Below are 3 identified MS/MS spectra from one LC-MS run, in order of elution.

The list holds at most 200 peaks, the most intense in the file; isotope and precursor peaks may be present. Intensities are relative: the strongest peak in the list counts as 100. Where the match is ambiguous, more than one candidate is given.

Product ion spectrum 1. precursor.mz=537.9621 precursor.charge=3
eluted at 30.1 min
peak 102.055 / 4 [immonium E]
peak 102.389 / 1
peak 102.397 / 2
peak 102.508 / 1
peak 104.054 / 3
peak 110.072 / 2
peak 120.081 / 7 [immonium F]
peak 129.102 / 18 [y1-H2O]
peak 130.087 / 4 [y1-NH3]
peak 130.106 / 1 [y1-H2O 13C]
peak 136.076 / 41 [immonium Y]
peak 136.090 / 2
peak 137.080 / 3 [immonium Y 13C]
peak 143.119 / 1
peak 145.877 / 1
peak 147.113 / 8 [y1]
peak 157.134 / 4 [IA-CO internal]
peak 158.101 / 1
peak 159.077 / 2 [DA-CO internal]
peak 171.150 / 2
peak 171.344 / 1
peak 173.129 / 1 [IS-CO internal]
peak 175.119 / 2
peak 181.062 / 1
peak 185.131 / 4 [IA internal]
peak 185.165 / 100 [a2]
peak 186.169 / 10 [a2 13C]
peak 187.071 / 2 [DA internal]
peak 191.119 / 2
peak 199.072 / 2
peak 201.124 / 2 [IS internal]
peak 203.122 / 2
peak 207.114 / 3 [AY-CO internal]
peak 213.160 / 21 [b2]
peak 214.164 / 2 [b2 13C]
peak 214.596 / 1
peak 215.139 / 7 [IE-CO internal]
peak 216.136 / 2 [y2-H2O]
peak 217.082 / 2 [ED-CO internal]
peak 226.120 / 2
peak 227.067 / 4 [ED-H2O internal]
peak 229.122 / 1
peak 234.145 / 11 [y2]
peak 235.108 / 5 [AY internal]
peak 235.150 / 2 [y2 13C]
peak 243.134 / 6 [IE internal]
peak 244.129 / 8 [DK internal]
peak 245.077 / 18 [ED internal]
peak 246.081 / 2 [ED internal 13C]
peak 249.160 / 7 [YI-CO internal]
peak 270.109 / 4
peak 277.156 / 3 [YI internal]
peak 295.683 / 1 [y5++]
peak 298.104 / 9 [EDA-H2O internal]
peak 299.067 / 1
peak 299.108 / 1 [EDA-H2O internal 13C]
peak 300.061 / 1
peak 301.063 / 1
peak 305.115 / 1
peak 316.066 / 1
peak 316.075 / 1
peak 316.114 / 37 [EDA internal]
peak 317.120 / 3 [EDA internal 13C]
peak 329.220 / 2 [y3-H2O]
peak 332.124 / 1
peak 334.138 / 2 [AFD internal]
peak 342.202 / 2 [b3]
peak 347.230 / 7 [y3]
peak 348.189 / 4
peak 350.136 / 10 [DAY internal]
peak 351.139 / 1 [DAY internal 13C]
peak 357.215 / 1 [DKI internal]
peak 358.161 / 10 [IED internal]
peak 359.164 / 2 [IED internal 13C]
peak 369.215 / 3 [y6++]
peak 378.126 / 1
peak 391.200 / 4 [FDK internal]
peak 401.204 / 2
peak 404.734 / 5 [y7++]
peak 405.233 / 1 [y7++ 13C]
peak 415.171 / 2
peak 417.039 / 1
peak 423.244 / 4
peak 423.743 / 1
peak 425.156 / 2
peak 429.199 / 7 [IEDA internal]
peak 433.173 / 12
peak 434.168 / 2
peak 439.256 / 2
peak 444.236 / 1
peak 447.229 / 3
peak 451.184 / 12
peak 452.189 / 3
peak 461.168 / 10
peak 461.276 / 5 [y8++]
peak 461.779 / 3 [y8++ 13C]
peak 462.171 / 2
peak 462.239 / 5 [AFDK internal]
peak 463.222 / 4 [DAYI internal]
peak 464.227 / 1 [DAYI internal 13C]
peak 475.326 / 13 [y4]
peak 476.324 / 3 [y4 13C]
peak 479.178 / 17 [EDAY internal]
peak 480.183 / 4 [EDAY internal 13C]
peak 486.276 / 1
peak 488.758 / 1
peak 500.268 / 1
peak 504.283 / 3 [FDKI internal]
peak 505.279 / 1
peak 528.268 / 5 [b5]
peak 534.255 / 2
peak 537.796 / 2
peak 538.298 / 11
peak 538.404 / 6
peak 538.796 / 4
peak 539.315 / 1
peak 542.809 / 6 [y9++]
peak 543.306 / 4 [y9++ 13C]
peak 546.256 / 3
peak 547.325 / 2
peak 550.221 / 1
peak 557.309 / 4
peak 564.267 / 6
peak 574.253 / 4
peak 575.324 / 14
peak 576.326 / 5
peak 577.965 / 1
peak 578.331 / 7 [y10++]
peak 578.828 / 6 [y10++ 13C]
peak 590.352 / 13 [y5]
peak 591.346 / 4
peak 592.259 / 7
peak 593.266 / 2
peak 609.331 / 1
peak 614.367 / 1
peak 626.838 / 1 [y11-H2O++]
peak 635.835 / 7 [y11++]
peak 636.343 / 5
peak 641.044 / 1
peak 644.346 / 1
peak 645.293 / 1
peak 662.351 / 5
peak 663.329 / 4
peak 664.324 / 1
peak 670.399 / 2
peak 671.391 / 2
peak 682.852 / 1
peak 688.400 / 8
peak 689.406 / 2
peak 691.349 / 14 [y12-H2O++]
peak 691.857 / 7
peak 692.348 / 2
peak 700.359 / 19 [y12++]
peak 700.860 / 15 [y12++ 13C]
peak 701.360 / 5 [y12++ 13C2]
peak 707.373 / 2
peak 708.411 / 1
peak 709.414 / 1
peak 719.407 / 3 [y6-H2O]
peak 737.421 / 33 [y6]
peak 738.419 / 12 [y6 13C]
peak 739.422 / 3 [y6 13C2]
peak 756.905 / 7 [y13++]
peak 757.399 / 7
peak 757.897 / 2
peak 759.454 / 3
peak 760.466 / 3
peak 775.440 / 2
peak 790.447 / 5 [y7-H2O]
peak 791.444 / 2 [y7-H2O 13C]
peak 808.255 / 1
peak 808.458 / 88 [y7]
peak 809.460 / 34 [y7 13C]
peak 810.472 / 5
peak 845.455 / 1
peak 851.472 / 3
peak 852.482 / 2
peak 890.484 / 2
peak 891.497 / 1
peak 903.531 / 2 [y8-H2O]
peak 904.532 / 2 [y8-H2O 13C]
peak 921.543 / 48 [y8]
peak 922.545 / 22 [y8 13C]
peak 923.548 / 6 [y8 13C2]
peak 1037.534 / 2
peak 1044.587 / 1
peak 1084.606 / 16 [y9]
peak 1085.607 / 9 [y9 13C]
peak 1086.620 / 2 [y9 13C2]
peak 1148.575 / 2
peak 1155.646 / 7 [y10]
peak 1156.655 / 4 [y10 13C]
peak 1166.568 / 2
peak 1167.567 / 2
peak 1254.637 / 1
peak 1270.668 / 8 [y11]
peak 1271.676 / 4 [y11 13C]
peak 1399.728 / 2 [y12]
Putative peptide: VIEDAYIAFDKISK
Confidence: 0.99
Runners-up: none close

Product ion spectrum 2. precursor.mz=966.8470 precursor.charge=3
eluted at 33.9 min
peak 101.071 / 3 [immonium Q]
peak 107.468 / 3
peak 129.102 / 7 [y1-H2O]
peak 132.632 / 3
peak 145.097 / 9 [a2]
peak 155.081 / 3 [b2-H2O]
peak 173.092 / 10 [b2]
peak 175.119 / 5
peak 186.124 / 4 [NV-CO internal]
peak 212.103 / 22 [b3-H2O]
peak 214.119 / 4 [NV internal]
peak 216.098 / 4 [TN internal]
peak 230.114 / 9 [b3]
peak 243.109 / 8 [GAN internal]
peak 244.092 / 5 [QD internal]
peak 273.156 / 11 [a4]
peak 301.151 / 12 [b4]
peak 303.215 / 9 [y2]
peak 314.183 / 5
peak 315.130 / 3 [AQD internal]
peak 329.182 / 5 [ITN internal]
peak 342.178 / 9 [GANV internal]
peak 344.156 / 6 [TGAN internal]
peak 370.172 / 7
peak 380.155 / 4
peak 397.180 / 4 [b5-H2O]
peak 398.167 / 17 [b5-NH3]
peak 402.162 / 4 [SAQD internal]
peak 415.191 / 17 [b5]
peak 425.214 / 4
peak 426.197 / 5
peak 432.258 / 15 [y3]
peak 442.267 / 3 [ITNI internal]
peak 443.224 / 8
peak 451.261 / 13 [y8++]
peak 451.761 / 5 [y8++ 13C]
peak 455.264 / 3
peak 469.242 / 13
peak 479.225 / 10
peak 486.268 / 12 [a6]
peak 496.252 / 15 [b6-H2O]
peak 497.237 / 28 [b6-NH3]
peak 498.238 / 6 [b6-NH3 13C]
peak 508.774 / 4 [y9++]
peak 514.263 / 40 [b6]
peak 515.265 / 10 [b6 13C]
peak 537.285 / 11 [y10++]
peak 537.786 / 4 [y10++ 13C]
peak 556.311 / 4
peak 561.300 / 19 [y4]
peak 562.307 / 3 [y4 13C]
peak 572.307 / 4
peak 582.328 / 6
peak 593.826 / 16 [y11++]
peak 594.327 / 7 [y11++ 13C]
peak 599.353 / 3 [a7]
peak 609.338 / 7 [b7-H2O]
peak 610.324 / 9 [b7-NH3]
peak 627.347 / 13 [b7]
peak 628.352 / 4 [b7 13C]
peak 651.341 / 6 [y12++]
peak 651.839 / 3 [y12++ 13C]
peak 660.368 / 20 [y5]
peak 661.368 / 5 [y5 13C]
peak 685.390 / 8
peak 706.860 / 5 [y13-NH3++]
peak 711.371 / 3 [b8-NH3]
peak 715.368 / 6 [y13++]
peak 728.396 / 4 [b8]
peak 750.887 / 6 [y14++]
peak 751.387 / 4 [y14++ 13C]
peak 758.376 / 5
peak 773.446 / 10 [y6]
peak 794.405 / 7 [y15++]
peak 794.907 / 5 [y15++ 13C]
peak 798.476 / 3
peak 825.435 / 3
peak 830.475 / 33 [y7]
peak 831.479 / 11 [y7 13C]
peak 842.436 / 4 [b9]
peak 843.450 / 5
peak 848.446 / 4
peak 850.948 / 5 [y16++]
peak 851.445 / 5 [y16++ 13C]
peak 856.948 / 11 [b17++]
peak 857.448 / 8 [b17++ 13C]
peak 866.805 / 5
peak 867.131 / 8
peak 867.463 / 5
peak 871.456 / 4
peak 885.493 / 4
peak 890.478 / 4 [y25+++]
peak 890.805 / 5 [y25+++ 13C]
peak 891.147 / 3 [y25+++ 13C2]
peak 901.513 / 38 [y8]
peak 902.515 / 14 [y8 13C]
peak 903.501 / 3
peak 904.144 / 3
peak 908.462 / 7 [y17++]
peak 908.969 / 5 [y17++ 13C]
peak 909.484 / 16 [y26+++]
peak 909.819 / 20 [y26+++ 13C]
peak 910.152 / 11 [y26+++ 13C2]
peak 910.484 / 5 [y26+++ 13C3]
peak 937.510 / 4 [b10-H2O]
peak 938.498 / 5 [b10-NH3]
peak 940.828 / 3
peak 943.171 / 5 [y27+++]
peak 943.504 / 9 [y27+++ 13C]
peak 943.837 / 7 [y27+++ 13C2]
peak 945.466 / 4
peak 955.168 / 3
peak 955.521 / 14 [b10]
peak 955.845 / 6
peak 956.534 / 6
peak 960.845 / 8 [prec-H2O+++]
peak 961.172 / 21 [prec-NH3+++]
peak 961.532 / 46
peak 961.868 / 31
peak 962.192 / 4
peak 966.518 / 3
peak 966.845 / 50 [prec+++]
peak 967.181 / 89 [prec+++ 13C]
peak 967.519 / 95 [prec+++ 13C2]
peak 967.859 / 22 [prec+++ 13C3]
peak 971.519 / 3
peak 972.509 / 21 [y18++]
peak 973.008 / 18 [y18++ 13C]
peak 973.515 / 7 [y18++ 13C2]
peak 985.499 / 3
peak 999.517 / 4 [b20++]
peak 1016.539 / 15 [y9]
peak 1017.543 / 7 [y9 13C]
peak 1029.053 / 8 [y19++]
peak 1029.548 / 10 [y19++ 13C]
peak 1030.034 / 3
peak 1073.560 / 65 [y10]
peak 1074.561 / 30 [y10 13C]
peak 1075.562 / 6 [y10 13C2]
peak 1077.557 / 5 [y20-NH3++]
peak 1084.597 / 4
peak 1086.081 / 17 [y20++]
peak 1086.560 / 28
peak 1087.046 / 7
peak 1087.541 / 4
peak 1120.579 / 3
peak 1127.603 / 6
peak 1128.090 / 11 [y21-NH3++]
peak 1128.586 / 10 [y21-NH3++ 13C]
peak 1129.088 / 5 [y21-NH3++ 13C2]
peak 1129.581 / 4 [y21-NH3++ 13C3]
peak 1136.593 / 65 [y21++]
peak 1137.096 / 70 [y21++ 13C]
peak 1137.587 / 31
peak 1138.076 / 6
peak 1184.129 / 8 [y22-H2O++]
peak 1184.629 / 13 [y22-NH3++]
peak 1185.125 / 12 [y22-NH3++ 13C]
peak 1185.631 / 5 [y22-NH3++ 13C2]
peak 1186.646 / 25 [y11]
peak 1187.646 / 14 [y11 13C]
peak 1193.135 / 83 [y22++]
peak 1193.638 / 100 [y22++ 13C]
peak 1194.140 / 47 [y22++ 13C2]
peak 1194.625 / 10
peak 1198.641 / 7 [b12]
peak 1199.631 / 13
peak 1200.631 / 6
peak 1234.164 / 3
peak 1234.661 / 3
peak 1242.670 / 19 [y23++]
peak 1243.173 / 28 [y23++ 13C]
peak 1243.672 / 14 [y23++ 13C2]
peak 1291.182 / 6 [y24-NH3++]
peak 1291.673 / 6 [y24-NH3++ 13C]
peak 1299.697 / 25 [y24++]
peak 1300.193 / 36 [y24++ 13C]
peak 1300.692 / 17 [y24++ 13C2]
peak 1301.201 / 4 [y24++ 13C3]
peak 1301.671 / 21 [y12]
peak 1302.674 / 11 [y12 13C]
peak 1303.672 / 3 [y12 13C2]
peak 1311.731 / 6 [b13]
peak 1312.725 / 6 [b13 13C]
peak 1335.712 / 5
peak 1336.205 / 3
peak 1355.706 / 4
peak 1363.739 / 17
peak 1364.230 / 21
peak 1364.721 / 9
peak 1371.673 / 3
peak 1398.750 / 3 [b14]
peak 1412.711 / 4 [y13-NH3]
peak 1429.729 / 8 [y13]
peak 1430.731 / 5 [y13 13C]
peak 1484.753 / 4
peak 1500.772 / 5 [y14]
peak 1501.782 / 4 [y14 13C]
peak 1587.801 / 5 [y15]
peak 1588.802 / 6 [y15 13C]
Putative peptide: ATGANVITNIKDLSAQDLGDAGLVEERK
Confidence: 0.99
Runners-up: none close

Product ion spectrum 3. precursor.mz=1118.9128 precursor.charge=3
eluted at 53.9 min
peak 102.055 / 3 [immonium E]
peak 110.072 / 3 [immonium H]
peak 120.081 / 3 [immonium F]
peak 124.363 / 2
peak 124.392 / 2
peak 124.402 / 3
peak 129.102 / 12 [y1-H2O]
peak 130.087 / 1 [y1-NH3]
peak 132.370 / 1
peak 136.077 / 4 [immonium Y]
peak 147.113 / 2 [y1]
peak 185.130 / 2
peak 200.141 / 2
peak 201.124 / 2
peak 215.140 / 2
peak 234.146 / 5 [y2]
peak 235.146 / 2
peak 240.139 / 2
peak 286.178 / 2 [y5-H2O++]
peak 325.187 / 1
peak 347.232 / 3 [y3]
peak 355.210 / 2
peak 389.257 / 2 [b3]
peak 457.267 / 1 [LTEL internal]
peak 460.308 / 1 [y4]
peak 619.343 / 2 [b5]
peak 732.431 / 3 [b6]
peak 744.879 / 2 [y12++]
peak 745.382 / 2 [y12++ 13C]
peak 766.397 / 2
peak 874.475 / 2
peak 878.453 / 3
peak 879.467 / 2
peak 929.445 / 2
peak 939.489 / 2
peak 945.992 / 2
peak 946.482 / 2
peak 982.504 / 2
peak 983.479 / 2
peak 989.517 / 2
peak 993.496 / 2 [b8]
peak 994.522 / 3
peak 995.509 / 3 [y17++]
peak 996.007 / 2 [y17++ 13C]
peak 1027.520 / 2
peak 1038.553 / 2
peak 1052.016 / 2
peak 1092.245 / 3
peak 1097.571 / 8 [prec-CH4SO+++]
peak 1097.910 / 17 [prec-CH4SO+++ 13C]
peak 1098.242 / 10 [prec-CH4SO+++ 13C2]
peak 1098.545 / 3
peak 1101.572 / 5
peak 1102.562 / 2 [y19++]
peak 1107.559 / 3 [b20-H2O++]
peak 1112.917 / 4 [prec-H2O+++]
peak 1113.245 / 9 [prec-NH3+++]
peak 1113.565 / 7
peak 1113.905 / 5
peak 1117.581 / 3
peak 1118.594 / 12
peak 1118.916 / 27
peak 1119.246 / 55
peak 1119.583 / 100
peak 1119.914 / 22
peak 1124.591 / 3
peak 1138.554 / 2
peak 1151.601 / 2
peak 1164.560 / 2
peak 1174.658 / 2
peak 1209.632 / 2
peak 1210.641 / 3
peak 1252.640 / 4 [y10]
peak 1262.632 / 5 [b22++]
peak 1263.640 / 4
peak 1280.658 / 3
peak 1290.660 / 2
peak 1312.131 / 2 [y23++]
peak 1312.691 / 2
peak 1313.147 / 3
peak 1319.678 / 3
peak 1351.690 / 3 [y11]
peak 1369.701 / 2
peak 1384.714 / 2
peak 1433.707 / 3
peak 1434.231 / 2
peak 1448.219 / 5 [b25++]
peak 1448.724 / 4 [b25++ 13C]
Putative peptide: KFLTELNM[+15.9949]SAITVSSIDHVEYELEEILSK
Confidence: 0.99
Runners-up: none close

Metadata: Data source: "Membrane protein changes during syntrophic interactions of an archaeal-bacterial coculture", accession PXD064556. Species in the dataset: Nitratidesulfovibrio vulgaris str. Hildenborough and Methanococcus maripaludis S2. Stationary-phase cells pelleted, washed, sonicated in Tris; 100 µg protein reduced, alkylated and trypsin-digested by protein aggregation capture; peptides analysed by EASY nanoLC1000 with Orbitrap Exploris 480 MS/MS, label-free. Sample conditions: treatment: monoculture; material: whole cells; medium: CCMA medium, anaerobic, 37 °C; time: stationary phase. Digestion was done with trypsin. Fragmentation by HCD; spectra measured on Orbitrap Exploris 480.